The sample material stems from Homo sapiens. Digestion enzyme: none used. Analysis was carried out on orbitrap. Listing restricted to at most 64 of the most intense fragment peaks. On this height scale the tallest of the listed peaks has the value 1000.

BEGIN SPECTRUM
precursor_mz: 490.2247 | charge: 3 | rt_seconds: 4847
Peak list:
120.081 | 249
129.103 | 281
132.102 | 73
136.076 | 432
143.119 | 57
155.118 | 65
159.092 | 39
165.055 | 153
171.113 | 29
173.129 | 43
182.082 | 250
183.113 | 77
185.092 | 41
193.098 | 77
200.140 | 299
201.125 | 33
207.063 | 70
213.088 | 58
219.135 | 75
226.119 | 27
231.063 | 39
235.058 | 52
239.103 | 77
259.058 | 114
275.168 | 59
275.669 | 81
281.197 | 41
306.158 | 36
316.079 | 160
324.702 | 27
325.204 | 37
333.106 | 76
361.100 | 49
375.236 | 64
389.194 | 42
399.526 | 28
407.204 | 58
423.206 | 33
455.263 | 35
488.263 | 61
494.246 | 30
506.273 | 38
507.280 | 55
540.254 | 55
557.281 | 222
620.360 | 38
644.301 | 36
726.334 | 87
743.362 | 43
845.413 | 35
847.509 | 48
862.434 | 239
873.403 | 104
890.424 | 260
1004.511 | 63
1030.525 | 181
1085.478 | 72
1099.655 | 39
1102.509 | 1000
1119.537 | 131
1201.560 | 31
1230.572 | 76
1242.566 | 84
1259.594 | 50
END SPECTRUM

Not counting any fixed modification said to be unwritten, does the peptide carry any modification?
No reportable modification.

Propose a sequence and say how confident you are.
1) RERDWFPDQGY (prob. 99%)

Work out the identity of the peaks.
182.08 = y1, 239.10 = y2, 557.28 = b4, 743.36 = b5, 890.42 = b6, 494.25 = b7++, 1102.51 = b8, 1230.57 = b9, 644.30 = b10++, 540.25 = b4-NH3, 726.33 = b5-NH3, 873.40 = b6-NH3, 1085.48 = b8-NH3, 862.43 = a6, 185.09 = internal PD-CO, 213.09 = internal PD, 120.08 = Imm-F, 136.08 = Imm-Y, 159.09 = Imm-W

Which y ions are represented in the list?
y1 and y2.

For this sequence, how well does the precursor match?
Theory gives m/z 490.2250; the error is then -0.6 ppm.

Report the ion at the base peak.
Ion b8 is the peak at m/z 1102.509: the first 8 residues (RERDWFPD), charge 1+.

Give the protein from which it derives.
Protein PRRC2C (PRRC2C, Q9Y520), residues 1175 to 1185.